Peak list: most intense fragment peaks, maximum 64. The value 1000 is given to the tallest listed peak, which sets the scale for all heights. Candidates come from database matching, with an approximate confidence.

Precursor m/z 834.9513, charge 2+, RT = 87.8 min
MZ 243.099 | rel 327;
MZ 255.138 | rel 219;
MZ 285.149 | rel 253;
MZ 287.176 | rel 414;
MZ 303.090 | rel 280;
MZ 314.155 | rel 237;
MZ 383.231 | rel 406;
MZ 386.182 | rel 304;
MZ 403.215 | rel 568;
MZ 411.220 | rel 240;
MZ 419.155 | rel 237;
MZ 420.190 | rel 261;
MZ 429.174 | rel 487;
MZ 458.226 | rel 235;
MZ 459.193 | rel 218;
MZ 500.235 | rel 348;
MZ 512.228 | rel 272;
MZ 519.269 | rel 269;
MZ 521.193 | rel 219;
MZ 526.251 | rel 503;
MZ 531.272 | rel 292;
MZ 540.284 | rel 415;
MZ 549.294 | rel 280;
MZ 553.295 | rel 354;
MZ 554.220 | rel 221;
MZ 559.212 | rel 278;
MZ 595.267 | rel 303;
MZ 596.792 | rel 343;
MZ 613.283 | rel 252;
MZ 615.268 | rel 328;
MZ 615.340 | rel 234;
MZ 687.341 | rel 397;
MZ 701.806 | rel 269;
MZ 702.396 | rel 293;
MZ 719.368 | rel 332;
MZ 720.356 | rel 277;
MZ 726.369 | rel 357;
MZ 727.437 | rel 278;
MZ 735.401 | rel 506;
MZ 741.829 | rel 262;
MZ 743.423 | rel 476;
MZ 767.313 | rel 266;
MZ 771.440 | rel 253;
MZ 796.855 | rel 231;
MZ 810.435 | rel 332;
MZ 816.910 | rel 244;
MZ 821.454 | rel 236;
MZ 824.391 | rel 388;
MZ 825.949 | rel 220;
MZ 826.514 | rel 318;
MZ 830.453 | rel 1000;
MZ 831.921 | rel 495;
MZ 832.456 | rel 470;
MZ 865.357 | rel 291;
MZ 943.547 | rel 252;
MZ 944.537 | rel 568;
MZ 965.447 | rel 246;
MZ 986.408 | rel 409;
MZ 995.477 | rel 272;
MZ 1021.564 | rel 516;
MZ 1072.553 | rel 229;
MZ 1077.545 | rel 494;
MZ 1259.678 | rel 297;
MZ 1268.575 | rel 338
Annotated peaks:
403.215	y3 +MPR
531.272	y4 +Q
743.423	y6 +IV
830.453	y7 +S
943.547	y8 +L
255.138	b2 +[Delta:H(2)C(2)]-LD
411.220	b4 +GV
526.251	b5 +D
613.283	b6 +S
726.369	b7 +L
386.182	y3-NH3
595.267	b6-H2O
821.454	b8-H2O
1021.564	b10-H2O
383.231	a4
825.949	precursor-H2O++
Best candidate: [Delta:H(2)C(2)]-LDGVDSLLSIVQMPR (0.85)
Modifications: an acetaldehyde adduct on the N-terminus
Theoretical neutral mass: 1667.8916 Da
Precursor mass error: -2.2 ppm
Cleavages seen: 9 of 14
Residues whose order the peaks leave open: L1-D2, G3-V4, I10-V11, M13-R15

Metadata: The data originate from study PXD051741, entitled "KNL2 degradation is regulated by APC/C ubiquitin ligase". Derived from Arabidopsis thaliana. The sample: extract: IgG bead affinity purification, in-gel tryptic digest. For digestion, trypsin was used. The instrument used was maXis.